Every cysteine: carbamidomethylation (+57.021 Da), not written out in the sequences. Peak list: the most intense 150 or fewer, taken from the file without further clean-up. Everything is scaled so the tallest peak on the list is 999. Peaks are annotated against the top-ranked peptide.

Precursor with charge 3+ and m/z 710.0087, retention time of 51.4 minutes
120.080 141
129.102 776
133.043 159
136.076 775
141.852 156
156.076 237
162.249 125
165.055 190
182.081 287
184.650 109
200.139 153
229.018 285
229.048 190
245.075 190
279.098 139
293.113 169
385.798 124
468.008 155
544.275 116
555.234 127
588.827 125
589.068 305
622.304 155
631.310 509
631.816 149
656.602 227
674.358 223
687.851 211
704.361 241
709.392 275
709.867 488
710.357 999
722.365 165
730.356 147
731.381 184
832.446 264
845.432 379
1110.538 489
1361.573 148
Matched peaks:
Imm-Y 136.08
y1 182.08
y2-NH3 293.11
b13-H2O(2+) 622.30
b13(2+) 631.31
b13(2+) iso1 631.82
b14(2+) 687.85
b15-H2O(2+) 722.37
b17(2+) 845.43
Proposed peptide: KRTGSNISGASSDISLDEQY
ID confidence: very likely, 90%
Modified residues: none
Chemical formula: C87H142N26O36
Calculated monoisotopic mass: 2127.0080 Da
Error: -1.8 ppm
Share of listed intensity explained: 27%
Bonds covered: 4 of 19
Source protein: Oxysterol-binding protein 1 (OSBP, P22059)
Protein's organism: Homo sapiens
Precursor neutral mass: 2127.004 Da
Residues whose order the peaks leave open: K1-D13, S15-D17, E18-Q19

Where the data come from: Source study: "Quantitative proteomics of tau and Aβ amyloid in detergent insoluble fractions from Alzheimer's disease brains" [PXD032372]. Taxonomy: Homo sapiens. Sample conditions: material: frontal cortex; clinical group: Alzheimer's disease. Protease: Lys-N. Mass spectrometer: Orbitrap Eclipse. Fragmentation method: HCD.